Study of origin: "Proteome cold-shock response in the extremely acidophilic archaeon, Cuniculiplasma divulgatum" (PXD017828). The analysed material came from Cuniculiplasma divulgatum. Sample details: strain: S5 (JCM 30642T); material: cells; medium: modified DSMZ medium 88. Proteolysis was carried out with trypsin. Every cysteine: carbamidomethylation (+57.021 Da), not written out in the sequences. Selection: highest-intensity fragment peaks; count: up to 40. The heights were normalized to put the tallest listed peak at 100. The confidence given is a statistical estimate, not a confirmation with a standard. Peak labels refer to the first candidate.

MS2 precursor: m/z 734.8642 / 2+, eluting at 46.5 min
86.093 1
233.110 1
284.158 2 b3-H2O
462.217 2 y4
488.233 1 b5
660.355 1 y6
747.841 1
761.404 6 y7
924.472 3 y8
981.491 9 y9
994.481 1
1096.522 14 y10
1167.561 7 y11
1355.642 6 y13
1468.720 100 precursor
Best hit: ISTADGYTVVDAEK
Estimated confidence: very high, 99%
Alternative assignments: none close
Modified residues: none; Precursor mass error: +3.1 ppm; Share of listed intensity explained: 97%; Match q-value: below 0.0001; Precursor neutral mass: 1467.714 Da